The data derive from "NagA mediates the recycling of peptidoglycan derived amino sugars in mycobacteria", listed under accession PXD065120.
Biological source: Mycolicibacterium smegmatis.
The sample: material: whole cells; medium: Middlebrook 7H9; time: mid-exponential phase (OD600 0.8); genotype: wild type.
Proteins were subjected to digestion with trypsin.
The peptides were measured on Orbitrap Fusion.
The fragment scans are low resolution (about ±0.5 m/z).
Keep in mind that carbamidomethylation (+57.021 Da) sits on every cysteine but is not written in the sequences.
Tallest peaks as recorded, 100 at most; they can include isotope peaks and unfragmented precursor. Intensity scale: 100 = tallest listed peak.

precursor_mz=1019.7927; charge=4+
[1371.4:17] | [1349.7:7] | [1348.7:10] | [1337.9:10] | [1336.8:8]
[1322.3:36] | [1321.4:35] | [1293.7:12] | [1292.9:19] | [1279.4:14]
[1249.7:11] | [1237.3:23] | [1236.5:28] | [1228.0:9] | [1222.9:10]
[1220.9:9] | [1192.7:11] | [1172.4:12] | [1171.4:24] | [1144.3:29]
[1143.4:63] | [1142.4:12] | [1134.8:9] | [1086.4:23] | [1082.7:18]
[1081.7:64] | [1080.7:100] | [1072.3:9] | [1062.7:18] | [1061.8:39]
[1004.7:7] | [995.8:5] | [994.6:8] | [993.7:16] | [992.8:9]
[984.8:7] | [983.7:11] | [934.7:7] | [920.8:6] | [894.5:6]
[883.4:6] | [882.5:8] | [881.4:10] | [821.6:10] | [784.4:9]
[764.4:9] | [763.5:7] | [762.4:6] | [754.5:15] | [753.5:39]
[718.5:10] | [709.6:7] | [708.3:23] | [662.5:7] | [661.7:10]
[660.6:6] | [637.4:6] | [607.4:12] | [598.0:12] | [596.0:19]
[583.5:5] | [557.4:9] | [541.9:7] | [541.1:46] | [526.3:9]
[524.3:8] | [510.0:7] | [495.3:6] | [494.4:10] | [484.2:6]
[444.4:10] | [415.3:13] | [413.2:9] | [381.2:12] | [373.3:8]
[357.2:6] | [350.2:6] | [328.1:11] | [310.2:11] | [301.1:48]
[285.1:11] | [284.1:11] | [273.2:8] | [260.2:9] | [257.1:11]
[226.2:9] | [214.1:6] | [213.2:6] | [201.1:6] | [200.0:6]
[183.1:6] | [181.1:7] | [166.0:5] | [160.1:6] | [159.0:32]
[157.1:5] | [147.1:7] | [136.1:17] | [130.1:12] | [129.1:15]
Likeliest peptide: YHPKEEPSLIQIDSERAQYWLGVGAQPTEPVLALLK
Estimated probability: 0.99
Other possibilities: -
Modified residues: none
Formula: C187H291N47O55
Calculated mass: 4075.1419 Da
Bond coverage: 19 of 35
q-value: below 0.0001
From protein: Small ribosomal subunit protein bS16 (rpsP, A0QV37)
Protein positions: 40-75
Measured neutral mass: 4075.142 Da
Fragment assignments:
147.1,y1
260.2,y2
373.3,y3
444.4,y4
557.4,y5
753.5,y7
983.7,y9
1080.7,y10
1336.8,y13
301.1,b2
526.3,b4
328.1,b5++
784.4,b6
598.0,b10++
661.7,b11++
1061.8,b18++
708.3,b18+++
1143.4,b19++
1236.5,b20++
1292.9,b21++
129.1,y1-H2O
637.4,b5-H2O
273.2,a2
541.1,y10++ or b9++
718.5,b12++ or y14++
1321.4,y24++ or b22++
136.1,Y immonium
159.0,W immonium
754.5,y7 iso1
984.8,y9 iso1
1081.7,y10 iso1